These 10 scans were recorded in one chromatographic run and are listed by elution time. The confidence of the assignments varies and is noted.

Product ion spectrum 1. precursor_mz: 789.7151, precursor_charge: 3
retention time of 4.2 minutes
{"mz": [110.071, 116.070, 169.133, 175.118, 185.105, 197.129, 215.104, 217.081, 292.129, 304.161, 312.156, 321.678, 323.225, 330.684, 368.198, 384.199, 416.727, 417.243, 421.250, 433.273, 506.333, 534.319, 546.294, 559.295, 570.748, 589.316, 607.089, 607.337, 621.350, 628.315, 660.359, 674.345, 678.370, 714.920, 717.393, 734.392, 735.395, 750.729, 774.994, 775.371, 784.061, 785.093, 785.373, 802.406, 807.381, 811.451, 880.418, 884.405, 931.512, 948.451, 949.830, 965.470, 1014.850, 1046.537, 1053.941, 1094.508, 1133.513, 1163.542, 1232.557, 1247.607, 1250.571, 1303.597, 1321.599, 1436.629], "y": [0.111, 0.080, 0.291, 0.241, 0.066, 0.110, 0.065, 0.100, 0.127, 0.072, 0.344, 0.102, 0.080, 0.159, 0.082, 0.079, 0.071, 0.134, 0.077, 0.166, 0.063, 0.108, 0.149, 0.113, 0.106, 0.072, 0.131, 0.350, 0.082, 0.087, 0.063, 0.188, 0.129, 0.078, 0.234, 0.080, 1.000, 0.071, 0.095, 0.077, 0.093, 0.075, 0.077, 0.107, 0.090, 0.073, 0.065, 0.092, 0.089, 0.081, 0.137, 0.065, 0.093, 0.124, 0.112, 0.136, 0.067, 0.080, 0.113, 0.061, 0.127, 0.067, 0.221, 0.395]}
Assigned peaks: y1 +R = 175.118 | y2 +E = 304.161 | y3 +L = 417.243 | y4 +E = 546.294 | y5 +Q = 674.345 | y6 +Q = 802.406 | y7 +Y = 965.470 | y8 +E = 1094.508 | y9 +S(-h2o) = 1163.542 | y10 +S = 1250.571 | y11 +A = 1321.599 | y12 +D = 1436.629 | b1 +(tmtpro)-Q = 433.273 | b2 +T = 534.319 | b3 +S = 621.350 | b4 +G = 678.370 | b5 +G = 735.395 | b7 +PV = 931.512 | b8 +D = 1046.537 | y6-NH3 = 785.373 | y7-NH3 = 948.451 | y10-H2O = 1232.557 | y11-H2O = 1303.597 | b4-H2O = 660.359 | b5-H2O = 717.393 | a2 = 506.333 | int(PV-CO) = 169.133 | int(PV) = 197.129 | int(VD) = 215.104 | int(YQ) = 292.129 | int(PVD) = 312.156
Call: (tmtpro)-QTSGGPVDASS(-h2o)EYQQELER
Confidence: 0.70
Other candidates: (tmtpro)-QTSGGPVDAS(-h2o)SEYQQELER (0.15)
The peaks do not settle the modification site.
Protein: ATP synthase peripheral stalk subunit F6, mitochondrial (ATP5PF, P18859)
Protein positions: 55-73
Taxon: Homo sapiens
Neutral mass: 2366.123 Da

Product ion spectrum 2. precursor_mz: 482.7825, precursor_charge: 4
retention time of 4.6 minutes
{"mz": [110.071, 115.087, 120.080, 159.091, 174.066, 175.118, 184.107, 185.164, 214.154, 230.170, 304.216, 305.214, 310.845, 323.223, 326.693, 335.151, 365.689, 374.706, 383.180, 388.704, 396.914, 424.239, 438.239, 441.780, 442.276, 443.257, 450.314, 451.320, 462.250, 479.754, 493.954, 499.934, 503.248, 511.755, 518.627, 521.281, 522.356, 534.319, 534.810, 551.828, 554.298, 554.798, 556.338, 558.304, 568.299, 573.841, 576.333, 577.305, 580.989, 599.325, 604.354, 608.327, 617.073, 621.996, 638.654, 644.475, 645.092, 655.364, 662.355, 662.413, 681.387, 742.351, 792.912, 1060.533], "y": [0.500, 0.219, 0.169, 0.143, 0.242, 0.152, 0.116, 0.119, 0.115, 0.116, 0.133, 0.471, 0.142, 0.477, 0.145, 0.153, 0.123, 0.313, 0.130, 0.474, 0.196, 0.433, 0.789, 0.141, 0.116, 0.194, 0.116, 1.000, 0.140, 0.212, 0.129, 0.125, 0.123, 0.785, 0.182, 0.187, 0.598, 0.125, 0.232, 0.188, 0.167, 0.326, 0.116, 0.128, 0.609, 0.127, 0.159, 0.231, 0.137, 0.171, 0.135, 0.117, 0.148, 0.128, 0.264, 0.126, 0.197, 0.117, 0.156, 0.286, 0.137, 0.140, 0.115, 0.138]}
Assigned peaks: y1 +K(tmtpro) = 451.320 | y2 +A = 522.356 | b3 +(tmtpro)-YHG = 662.355 | b4++ +N = 388.704 | b5++ +V = 438.239 | b6++ +M(ox) = 511.755 | b7++ +L = 568.299 | b6-NH3++ = 503.248 | Imm-H = 110.071 | whole tag = 305.214
Call: (tmtpro)-YHGNVM(ox)LLRAK(tmtpro) at M+2
Confidence: 0.85
Other candidates: -
Molecular formula: C74[13C]14H146N20[15N]4O21S
Bonds covered: 7 of 10
Protein: Fatty acid synthase (FASN, P49327)
Protein positions: 2439-2449
Taxon: Homo sapiens
Neutral mass: 1927.101 Da (M+2 peak)
Order taken from the database: Y1-G3, L8-R9

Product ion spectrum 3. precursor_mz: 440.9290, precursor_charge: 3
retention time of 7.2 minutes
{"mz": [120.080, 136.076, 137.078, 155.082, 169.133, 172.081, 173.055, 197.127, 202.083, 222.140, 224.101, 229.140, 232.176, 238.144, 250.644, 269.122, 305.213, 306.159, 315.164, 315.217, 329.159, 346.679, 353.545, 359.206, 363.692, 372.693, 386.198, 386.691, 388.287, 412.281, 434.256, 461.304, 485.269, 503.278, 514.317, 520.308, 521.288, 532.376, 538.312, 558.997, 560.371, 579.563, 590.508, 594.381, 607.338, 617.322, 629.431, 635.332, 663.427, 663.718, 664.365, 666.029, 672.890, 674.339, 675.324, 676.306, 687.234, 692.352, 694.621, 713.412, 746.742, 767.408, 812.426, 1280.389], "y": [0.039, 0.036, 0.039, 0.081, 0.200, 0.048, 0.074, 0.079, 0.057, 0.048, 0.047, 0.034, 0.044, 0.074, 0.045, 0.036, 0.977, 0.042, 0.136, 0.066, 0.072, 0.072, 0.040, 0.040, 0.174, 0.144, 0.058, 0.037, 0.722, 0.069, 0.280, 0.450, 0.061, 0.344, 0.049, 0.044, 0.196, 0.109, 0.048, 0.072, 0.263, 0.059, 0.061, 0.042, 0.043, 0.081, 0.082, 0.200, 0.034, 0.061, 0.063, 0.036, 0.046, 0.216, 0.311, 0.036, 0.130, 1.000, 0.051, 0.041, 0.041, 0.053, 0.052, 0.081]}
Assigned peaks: none
Call: none found
Neutral mass: 1319.765 Da

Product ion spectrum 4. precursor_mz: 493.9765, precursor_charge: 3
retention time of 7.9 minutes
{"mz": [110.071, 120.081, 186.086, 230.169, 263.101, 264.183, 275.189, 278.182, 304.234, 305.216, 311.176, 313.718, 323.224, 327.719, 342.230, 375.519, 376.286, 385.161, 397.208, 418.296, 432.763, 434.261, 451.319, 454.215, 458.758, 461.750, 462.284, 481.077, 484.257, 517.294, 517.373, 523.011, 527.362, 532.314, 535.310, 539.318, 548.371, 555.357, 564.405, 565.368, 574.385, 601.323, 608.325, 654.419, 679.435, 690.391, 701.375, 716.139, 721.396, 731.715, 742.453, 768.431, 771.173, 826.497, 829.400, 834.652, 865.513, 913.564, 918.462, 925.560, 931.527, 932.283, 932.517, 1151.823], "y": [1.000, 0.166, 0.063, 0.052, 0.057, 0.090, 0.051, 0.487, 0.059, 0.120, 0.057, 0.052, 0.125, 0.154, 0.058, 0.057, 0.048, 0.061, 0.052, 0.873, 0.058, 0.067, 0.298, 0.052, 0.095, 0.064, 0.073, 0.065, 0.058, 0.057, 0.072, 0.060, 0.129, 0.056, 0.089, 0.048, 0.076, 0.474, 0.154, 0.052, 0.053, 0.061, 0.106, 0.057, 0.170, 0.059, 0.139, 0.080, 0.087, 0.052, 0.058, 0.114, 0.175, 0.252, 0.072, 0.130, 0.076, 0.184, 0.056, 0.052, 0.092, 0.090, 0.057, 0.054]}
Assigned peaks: y1 +K(tmtpro) = 451.319 | y2 +L = 564.405 | y3 +D = 679.435 | y4 +F = 826.497 | y5 +V = 925.560 | b1 +(tmtpro)-I = 418.296 | b2 +H = 555.357 | b2++ = 278.182 | b3 +V = 654.419 | b3++ = 327.719 | b5++ +FD = 458.758 | a2 = 527.362 | int(FD) = 263.101 | Imm-H = 110.071 | Imm-F = 120.081 | whole tag = 305.216
Call: (tmtpro)-IHVFDLK(tmtpro)
Confidence: 0.99
Other candidates: -
Molecular formula: C58[13C]14H116N12[15N]4O16
Mass error: -2.0 ppm
Bonds covered: 6 of 6
Protein: Formin-like protein 2 (FMNL2, Q96PY5)
Protein positions: 720-726
Taxon: Homo sapiens
Neutral mass: 1478.908 Da
Order taken from the database: none

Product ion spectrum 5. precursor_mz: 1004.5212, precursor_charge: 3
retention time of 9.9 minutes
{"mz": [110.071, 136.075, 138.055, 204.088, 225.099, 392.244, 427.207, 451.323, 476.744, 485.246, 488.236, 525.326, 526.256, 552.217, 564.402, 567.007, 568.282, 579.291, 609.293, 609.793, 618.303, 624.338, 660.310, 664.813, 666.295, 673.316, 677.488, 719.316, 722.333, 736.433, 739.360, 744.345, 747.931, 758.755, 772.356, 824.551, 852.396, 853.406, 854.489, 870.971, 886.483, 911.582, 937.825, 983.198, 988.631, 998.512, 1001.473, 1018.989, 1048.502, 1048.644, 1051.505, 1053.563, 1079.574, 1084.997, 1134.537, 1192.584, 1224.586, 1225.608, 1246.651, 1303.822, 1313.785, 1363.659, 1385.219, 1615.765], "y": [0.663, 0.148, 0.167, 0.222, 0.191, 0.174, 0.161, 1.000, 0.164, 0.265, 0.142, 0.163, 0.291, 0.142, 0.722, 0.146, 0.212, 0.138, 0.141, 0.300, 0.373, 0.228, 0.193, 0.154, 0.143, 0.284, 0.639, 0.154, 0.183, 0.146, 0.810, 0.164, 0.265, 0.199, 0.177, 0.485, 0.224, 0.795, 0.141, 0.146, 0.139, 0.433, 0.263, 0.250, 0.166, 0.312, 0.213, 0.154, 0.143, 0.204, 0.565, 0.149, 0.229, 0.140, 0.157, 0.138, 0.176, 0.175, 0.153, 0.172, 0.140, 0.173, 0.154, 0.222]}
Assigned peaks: y1 +K(tmtpro) = 451.323 | y2 +L = 564.402 | y3 +I = 677.488 | y4 +F = 824.551 | y5 +S = 911.582 | y6 +H = 1048.644 | y16++ = 1079.574 | b1 +(tmtpro)-S = 392.244 | b3 +TM = 624.338 | b4 +D = 739.360 | b5 +N = 853.406 | b7 +PT = 1051.505 | b12 = 1615.765 | y12-NH3++ = 870.971 | b8-H2O = 1134.537 | b10-H2O = 1363.659 | b17-H2O++ = 1084.997 | parent-NH3+++ = 998.512 | int(HS) = 225.099 | int(HSFI) = 485.246 | Imm-H = 110.071 | Imm-Y = 136.075
Call: (tmtpro)-STMDNPTTTQYASLM(ox)HSFILK(tmtpro) at M+1
Confidence: 0.99
Other candidates: -
Molecular formula: C120[13C]14H214N28[15N]4O41S2
Bonds covered: 12 of 20
Protein: Dynein light chain roadblock-type 1 (DYNLRB1, Q9NP97)
Protein positions: 32-52
Taxon: Homo sapiens
Neutral mass: 3010.542 Da (M+1 peak)
Order taken from the database: T2-M3, P6-T7, T8-A12, S13-M15

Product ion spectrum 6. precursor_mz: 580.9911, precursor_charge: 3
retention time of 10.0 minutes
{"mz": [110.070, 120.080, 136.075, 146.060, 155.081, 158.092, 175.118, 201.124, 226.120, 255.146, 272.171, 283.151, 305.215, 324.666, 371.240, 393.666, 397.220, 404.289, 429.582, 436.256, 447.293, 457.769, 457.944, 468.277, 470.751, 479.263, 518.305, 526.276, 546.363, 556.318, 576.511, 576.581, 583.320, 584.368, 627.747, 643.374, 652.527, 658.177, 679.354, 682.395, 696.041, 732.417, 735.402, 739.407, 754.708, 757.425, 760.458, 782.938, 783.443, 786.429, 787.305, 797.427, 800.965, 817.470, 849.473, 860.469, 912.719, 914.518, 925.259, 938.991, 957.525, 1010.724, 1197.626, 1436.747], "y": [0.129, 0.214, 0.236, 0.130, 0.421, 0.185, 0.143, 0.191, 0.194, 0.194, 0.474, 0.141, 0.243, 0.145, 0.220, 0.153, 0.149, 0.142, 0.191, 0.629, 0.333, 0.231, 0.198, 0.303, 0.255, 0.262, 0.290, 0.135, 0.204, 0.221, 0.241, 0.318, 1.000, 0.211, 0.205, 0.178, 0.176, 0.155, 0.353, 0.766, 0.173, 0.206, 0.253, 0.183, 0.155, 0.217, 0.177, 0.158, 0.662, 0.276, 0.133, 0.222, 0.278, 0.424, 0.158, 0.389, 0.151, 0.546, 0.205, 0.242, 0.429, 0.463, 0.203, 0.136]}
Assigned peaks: y1 +R = 175.118 | y2 +P = 272.171 | y3 +V = 371.240 | y4 +F = 518.305 | b1 +(tmtpro)-M = 436.256 | b2 +F = 583.320 | b3 +V = 682.395 | b4 +T = 783.443 | b12++ = 782.938 | y1-NH3 = 158.092 | y2-NH3 = 255.146 | y12-H2O++ = 643.374 | int(PGA) = 226.120 | Imm-F = 120.080 | whole tag = 305.215
Call: (tmtpro)-MFVTPGAGRFVPR at M+2
Confidence: 0.90
Other candidates: -
Molecular formula: C74[13C]7H128N20[15N]2O18S
Bonds covered: 8 of 12
Protein: Dihydropyrimidinase-related protein 4 (DPYSL4, O14531)
Protein positions: 459-471
Taxon: Homo sapiens
Neutral mass: 1739.951 Da (M+2 peak)
Order taken from the database: P5-R9

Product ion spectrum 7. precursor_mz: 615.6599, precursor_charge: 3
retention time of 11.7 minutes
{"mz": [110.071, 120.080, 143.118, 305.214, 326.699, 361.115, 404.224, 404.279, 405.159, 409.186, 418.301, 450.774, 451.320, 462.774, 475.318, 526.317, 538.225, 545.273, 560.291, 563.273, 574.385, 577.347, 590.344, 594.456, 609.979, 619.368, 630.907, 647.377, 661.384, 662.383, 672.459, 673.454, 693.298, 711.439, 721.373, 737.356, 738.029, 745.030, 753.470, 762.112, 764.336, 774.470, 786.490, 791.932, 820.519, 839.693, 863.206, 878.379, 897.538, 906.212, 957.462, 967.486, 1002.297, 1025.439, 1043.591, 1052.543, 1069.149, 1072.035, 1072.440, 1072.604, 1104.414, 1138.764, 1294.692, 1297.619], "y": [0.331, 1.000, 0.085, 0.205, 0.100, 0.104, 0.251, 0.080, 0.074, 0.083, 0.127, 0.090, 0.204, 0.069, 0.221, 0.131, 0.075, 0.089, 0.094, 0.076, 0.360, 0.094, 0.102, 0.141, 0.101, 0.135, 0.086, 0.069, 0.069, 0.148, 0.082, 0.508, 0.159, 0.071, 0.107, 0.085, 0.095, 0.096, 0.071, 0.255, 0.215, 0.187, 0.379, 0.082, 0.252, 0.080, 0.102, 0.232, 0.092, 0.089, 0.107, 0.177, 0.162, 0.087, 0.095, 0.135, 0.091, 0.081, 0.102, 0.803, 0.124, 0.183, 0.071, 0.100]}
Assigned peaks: y4 = 404.224 | y6 +C(cam)E = 693.298 | y7 +A = 764.336 | y8 +N = 878.379 | y9 +F = 1025.439 | b1 +(tmtpro)-L = 418.301 | b2 +G = 475.318 | b3 +V = 574.385 | b4 +V = 673.454 | b5 +F = 820.519 | b9-H2O = 1294.692 | parent-NH3+++ = 609.979 | int(AC(cam)E) = 361.115 | int(FFN) = 409.186 | Imm-F = 120.080 | whole tag = 305.214
Call: (tmtpro)-LGVVFFNAC(cam)EAASR
Confidence: 0.99
Other candidates: -
Molecular formula: C76[13C]7H130N20[15N]2O23S
Mass error: +0.2 ppm
Bonds covered: 9 of 13
Protein: Microtubule-associated protein 1S (MAP1S, Q66K74)
Protein positions: 334-347
Taxon: Homo sapiens
Neutral mass: 1843.958 Da
Order taken from the database: C9-E10, A11-R14

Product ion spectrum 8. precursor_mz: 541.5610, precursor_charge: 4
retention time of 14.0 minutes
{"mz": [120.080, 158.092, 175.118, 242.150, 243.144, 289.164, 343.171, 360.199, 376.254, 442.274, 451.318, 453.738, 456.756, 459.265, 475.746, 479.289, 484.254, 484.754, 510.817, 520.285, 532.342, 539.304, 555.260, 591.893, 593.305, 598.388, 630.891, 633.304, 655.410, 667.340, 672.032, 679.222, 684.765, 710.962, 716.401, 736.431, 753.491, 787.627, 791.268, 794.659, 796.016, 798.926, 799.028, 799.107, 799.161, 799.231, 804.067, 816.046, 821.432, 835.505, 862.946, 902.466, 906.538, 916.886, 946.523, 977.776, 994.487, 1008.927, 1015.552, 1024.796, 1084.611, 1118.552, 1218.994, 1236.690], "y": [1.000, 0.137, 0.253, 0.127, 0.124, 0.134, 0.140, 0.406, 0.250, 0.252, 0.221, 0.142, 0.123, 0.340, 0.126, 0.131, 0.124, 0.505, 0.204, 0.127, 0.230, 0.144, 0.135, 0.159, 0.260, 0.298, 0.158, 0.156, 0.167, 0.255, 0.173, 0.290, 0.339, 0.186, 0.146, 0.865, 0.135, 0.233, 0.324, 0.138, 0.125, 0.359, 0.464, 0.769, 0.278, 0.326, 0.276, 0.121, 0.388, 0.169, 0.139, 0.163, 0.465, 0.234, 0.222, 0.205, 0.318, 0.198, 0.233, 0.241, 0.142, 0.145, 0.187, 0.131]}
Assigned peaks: y1 +R = 175.118 | y3 +GG = 289.164 | y4 +A = 360.199 | y5 +V = 459.265 | y8 +SGL = 716.401 | y10 +GE = 902.466 | y11 +L = 1015.552 | b3 +(tmtpro)-LGG = 532.342 | b5 +FG = 736.431 | b6 +V = 835.505 | b7 +A = 906.538 | y1-NH3 = 158.092 | y4-NH3 = 343.171 | Imm-F = 120.080
Call: (tmtpro)-LGGFGVAIQLGESGLVAGGR at M+1
Confidence: 0.99
Other candidates: -
Molecular formula: C90[13C]7H161N25[15N]2O28
Bonds covered: 11 of 19
Protein: Peripheral plasma membrane protein CASK (CASK, O14936)
Protein positions: 160-179
Taxon: Homo sapiens
Neutral mass: 2162.215 Da (M+1 peak)
Order taken from the database: L1-G3, F4-G5, I8-Q9, G11-E12, S13-L15

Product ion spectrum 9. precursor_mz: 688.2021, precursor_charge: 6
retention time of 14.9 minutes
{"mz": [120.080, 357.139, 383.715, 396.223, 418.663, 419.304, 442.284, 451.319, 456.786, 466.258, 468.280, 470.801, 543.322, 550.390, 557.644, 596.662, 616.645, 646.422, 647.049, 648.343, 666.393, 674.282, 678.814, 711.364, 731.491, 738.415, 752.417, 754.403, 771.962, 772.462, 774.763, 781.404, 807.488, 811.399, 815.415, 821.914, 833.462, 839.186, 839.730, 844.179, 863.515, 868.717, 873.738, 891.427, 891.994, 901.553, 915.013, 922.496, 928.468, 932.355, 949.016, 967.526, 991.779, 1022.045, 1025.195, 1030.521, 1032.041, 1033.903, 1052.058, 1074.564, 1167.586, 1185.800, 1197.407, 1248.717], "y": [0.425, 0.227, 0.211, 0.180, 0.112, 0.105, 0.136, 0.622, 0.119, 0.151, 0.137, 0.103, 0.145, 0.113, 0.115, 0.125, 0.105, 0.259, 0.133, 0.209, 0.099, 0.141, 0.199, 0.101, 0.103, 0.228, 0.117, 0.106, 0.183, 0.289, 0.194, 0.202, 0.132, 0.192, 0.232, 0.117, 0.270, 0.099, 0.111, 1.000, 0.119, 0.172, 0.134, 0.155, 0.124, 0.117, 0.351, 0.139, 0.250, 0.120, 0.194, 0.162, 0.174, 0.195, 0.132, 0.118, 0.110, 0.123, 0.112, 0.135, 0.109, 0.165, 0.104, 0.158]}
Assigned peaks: y1 +K(tmtpro) = 451.319 | y2 +V = 550.390 | y12++ = 771.962 | y13++ +A = 807.488 | b4 = 781.404 | b5 +F = 928.468 | Imm-F = 120.080 | y12++ M+1 = 772.462
Call: (tmtpro)-DVFDFIPGSDQLN(deam)VISC(cam)QGLAPSQGRPGLSLVK(tmtpro)
Confidence: 0.35
Other candidates: (tmtpro)-DVFDFIPGSDQ(deam)LNVISC(cam)QGLAPSQGRPGLSLVK(tmtpro) (0.10); (tmtpro)-DVFDFIPGSDQLNVISC(cam)Q(deam)GLAPSQGRPGLSLVK(tmtpro) (0.10)
Neutral mass: 4123.169 Da

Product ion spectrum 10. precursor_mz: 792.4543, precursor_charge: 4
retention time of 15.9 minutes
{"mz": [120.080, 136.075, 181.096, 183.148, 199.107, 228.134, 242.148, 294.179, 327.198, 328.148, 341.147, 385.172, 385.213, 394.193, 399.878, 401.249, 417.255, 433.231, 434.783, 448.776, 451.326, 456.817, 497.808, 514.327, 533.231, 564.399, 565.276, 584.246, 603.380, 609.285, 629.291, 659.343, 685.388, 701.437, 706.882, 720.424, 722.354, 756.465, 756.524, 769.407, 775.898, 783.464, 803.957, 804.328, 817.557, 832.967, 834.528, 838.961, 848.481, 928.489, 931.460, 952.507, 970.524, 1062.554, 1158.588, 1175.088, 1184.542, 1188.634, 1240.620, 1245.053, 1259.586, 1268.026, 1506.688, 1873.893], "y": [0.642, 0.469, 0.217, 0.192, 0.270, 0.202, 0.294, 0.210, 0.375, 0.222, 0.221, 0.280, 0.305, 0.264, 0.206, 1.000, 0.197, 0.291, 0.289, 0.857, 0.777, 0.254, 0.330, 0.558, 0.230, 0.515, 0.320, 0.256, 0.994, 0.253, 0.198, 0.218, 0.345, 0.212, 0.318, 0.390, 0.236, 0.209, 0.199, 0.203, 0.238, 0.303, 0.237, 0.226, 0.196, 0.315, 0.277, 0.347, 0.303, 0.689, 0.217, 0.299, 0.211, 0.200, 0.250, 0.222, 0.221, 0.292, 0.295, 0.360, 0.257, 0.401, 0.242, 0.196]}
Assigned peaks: y1 +K(tmtpro) = 451.326 | y2 +L = 564.399 | b3 +(tmtpro)-IGQ = 603.380 | b5-H2O = 783.464 | Imm-Y = 136.075
Call: (tmtpro)-IGQPTLLLYVDAGPETMTQ(deam)RLLK(tmtpro)
Confidence: 0.50
Other candidates: -
Neutral mass: 3165.788 Da

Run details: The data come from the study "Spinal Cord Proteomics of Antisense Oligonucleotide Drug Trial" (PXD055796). Organism of origin: Homo sapiens. Experimental condition: run type: fraction series; material: spinal cord tissue; extract: high-pH reversed-phase peptide fraction; fraction: 24. Digested with trypsin. The measurements used Orbitrap Astral as the mass spectrometer and HCD for fragmentation.